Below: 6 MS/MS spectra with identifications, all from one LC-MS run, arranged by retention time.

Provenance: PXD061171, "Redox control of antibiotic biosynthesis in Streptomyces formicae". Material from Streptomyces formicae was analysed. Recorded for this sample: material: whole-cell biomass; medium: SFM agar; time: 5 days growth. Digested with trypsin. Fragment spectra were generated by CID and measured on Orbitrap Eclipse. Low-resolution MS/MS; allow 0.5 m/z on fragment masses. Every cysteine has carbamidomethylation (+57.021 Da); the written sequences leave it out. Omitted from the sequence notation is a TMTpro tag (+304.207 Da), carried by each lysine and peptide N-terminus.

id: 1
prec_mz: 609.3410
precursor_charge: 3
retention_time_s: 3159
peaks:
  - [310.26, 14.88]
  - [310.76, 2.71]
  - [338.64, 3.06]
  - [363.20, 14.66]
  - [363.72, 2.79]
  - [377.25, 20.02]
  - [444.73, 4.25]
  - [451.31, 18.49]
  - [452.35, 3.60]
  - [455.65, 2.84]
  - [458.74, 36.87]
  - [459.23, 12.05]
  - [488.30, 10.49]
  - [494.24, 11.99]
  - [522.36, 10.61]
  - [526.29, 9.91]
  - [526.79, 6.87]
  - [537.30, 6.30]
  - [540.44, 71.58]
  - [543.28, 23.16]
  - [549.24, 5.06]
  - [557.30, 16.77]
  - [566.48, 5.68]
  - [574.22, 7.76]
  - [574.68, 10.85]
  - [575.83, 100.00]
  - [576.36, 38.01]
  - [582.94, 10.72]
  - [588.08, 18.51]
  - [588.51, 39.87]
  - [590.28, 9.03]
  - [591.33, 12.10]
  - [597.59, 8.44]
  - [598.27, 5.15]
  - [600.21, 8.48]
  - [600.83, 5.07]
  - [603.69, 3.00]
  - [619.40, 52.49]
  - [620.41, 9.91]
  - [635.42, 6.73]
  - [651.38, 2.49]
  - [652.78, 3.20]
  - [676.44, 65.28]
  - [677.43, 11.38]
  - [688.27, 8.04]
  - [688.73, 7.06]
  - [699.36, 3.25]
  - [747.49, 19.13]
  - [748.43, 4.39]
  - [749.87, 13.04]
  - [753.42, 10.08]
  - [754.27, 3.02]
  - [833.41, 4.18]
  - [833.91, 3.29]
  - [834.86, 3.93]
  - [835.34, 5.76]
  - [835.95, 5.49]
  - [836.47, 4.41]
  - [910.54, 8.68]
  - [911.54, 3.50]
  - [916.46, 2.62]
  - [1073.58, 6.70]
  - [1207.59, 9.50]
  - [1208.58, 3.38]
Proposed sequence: DHPVYYAGPAK
Reliability: 0.99
Peaks accounted for: y1 451.31 | y2 522.36 | y3 619.40 | y3^2 310.26 | y4 676.44 | y5 747.49 | y6 910.54 | y7 1073.58 | y7^2 537.30 | y9^2 635.42 | b2 557.30 | b4 753.42 | b4^2 377.25 | b5 916.46 | b5^2 458.74 | b6^2 540.44 | b7^2 575.83 | b8 1207.59 | b9^2 652.78 | b10^2 688.27 | y1 M+1 452.35 | y3 M+1 620.41 | y4 M+1 677.43 | y5 M+1 748.43 | b4 M+1 754.27 | y6 M+1 911.54 | b8 M+1 1208.58

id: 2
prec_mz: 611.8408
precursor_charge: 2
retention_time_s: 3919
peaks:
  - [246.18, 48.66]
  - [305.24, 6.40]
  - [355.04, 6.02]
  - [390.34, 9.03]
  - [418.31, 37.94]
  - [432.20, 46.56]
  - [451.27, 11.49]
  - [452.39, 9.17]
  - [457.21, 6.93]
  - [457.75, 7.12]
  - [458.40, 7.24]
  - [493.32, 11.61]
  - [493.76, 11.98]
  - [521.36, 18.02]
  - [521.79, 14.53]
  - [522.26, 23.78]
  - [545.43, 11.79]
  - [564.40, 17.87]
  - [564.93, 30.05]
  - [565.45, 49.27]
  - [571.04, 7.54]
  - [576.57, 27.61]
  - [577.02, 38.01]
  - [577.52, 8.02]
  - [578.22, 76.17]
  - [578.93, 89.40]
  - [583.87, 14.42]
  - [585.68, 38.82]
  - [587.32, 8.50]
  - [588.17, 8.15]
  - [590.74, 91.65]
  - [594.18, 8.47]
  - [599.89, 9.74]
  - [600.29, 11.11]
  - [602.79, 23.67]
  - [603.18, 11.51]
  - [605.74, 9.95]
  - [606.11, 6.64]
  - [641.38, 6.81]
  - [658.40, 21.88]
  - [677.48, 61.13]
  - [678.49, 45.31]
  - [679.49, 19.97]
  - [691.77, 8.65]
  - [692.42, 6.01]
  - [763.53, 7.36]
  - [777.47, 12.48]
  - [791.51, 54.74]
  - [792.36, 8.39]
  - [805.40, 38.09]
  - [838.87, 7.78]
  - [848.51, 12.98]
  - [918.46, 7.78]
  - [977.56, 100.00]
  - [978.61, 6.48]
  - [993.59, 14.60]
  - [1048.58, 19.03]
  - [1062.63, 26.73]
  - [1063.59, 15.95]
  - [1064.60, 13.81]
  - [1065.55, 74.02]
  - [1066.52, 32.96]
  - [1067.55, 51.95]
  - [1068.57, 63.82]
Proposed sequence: LFPEGEAR
Reliability: 0.99
Peaks accounted for: y2 246.18 | y4 432.20 | y6 658.40 | y7 805.40 | b1 418.31 | b2 565.45 | b4 791.51 | b5 848.51 | b6 977.56 | b7 1048.58 | y6-17 641.38 | a1 390.34 | a4 763.53 | prec-18^2 602.79 | b4 M+1 792.36 | b6 M+1 978.61

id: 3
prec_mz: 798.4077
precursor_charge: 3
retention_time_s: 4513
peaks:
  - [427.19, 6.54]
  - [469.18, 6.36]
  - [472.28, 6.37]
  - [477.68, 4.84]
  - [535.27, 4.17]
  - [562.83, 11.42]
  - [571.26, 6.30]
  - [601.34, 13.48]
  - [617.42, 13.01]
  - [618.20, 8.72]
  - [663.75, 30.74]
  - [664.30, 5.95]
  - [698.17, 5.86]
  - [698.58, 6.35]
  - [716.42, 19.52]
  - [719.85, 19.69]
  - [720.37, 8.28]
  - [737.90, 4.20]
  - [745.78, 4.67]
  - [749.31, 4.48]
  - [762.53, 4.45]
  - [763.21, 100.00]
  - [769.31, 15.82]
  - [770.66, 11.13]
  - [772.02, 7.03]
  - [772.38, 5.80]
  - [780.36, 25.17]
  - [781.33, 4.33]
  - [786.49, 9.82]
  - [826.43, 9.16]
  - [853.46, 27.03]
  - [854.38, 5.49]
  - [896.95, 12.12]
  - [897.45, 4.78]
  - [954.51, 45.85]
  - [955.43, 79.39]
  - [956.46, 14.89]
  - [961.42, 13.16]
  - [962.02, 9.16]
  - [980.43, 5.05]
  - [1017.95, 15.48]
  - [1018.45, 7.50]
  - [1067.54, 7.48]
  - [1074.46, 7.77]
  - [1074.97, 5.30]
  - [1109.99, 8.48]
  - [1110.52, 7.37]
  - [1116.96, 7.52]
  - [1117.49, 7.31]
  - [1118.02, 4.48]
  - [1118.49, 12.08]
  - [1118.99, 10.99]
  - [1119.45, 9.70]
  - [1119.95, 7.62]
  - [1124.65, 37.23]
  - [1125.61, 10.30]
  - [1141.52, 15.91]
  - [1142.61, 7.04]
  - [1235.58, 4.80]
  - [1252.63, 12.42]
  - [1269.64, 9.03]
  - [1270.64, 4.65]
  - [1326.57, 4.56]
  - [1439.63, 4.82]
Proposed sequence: ETYAGEWQGLTHDEIIAR
Reliability: 0.99
Peaks accounted for: y4 472.28 | y5 601.34 | y6 716.42 | y7 853.46 | y7^2 427.19 | y8 954.51 | y9 1067.54 | y10 1124.65 | y10^2 562.83 | y11 1252.63 | y12^2 719.85 | y17^2 980.43 | b2 535.27 | b4 769.31 | b5 826.43 | b6 955.43 | b7 1141.52 | b8 1269.64 | b9 1326.57 | b9^2 663.75 | b10 1439.63 | b13^2 896.95 | b14^2 961.42 | b15^2 1017.95 | b16^2 1074.46 | b17^2 1109.99 | y11-17 1235.58 | y7 M+1 854.38 | b6 M+1 956.46 | y10 M+1 1125.61 | b7 M+1 1142.61 | b8 M+1 1270.64

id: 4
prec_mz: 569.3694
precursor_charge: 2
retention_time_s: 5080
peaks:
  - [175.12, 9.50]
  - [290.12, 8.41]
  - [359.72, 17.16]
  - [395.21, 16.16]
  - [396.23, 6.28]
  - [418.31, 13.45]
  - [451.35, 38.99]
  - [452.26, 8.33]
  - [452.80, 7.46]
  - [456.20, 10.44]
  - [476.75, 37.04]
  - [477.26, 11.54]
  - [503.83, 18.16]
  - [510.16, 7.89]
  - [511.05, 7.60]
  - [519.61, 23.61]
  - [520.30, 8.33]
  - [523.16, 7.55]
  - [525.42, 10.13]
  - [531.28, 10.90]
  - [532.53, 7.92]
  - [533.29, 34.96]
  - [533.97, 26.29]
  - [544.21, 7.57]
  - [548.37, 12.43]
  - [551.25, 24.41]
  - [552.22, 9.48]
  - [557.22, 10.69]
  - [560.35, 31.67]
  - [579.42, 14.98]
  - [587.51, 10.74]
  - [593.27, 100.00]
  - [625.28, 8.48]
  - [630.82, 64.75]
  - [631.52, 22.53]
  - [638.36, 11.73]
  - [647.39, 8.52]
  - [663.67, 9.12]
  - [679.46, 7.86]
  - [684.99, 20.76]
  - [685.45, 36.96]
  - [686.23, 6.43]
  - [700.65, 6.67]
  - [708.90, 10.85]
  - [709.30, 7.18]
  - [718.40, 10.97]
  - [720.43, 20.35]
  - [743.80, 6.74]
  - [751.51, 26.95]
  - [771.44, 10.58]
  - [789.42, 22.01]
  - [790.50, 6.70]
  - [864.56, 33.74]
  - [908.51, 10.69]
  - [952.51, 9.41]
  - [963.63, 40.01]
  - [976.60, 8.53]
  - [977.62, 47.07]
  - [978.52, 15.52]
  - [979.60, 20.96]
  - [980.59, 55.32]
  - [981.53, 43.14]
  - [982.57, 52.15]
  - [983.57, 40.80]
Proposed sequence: LGYLLVR
Reliability: 0.90
Peaks accounted for: y1 175.12 | y5 663.67 | y6 720.43 | b1 418.31 | b3 638.36 | b4 751.51 | b5 864.56 | b6 963.63 | prec-18^2 560.35

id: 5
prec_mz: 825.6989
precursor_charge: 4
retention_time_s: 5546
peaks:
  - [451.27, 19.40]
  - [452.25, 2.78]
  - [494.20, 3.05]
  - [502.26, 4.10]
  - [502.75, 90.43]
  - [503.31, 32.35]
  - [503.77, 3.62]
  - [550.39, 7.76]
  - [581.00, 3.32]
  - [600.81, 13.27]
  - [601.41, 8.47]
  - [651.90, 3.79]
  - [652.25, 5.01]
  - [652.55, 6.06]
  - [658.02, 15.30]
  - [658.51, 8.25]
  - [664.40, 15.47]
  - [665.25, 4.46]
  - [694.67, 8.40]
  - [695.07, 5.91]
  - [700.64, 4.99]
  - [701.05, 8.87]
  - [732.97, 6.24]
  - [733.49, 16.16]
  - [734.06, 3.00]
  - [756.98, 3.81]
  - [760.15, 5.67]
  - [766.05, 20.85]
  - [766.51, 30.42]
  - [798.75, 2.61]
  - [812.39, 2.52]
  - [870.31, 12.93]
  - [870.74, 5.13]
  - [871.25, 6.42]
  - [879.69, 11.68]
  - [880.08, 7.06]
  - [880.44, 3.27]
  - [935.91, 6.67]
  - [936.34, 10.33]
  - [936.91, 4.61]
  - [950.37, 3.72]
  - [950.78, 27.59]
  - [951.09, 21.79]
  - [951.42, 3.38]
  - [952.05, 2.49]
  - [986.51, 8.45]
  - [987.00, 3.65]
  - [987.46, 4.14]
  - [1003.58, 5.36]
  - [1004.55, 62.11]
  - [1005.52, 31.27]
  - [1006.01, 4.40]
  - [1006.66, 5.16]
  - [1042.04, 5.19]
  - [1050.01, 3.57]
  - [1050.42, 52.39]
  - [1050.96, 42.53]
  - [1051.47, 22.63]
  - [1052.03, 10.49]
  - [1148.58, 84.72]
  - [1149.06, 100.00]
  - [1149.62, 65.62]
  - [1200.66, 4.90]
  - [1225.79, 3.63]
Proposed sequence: VEVSFPGDHPLASVMTQPVPGWNVK
Reliability: 0.90
Peaks accounted for: y1 451.27 | y2 550.39 | y3 664.40 | y6 1004.55 | y6^2 502.75 | y8 1200.66 | y8^2 600.81 | b14^2 870.31 | b15^2 936.34 | b17^2 1050.42 | b19^2 1149.06 | b21^2 1225.79 | b16^2 or y6-18 986.51 | y1 M+1 452.25 | y3 M+1 665.25 | y6 M+1 1005.52

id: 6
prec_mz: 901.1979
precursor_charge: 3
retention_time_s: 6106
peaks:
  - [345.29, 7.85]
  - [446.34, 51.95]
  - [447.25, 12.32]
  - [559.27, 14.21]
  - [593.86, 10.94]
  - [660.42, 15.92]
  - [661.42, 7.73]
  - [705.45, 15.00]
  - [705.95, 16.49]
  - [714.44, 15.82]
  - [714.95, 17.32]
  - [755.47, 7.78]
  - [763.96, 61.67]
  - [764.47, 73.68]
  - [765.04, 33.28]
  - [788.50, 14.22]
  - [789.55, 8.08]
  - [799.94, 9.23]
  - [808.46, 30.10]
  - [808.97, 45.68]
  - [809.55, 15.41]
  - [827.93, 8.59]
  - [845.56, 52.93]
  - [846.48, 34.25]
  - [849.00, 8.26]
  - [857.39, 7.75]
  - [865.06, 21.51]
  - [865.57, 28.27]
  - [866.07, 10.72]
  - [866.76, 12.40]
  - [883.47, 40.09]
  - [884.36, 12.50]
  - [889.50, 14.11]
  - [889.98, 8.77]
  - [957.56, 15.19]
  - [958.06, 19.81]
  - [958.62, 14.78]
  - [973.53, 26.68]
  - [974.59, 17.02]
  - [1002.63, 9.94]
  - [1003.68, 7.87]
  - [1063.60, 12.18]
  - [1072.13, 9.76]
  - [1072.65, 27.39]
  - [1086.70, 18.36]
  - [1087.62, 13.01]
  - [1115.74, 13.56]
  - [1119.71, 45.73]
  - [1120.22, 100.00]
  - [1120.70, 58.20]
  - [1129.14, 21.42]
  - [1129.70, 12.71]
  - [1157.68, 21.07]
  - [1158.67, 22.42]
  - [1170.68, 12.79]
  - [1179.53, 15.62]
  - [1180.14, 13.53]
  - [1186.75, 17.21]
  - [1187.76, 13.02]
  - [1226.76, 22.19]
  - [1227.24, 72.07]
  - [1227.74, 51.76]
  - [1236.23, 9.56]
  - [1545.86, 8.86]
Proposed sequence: LVVSEGILAGTTVALQGQTITLGR
Reliability: 0.90
Peaks accounted for: y3 345.29 | y4 446.34 | y5 559.27 | y6 660.42 | y7 788.50 | y8 845.56 | y9 973.53 | y10 1086.70 | y11 1157.68 | b6 889.50 | b7 1002.63 | b8 1115.74 | b9 1186.75 | b14^2 808.97 | b15^2 865.06 | b17^2 958.06 | b19^2 1072.13 | b20^2 1129.14 | b21^2 1179.53 | b12-18^2 714.44 | b13-18^2 763.96 | b20-18^2 1119.71 | b22-18^2 or b10-17 1226.76 | y4 M+1 447.25 | y6 M+1 661.42 | y7 M+1 789.55 | y8 M+1 846.48 | y9 M+1 974.59 | b7 M+1 1003.68 | y10 M+1 1087.62 | b9 M+1 1187.76